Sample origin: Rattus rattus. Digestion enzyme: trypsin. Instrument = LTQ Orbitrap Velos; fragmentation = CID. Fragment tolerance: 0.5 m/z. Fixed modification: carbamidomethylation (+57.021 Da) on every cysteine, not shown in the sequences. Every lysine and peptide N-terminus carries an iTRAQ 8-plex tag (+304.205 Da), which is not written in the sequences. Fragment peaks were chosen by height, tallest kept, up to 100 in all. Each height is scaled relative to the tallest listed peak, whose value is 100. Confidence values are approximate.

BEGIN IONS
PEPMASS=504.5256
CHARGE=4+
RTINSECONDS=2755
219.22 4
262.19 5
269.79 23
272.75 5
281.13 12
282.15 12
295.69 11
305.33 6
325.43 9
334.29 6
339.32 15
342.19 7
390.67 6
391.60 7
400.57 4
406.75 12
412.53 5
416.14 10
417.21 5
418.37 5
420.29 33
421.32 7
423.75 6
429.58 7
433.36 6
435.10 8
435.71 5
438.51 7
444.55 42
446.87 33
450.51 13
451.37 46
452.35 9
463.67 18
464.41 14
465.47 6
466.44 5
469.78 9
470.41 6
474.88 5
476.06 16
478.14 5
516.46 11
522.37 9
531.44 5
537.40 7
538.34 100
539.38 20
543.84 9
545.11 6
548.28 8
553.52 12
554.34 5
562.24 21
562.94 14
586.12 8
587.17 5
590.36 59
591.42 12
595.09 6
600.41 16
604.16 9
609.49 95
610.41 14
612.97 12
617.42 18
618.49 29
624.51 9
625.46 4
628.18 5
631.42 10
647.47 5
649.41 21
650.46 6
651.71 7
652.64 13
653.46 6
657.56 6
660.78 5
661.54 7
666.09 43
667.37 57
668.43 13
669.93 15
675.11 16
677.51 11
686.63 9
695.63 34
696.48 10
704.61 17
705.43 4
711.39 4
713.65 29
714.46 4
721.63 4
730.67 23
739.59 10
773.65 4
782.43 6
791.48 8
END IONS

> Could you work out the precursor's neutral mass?
M = (m/z − 1.00728) × 4 = 2014.073 Da.

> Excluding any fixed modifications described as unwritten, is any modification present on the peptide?
No, nothing to report.

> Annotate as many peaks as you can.
538.34 [y2+] | 609.49 [b9-H2O++] | 590.36 [b3+] | 667.37 [y3+] | 451.37 [y1+] | 666.09 [b10-H2O++] | 446.87 [b6++] | 420.29 [b1+] | 713.65 [y10++] | 618.49 [b9++] | 649.41 [y3-H2O+ or a4+] | 539.38 [y2+ 13C] | 675.11 [b10++] | 669.93 [y9++] | 668.43 [y3+ 13C] | 612.97 [y8++] | 591.42 [b3+ 13C] | 739.59 [b11++] | 452.35 [y1+ 13C] | 791.48 [b5+] | 421.32 [b1+ 13C] | 433.36 [y1-H2O+]

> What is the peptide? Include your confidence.
DAVSNTTNQLESK [0.99]

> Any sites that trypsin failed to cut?
Count: 0.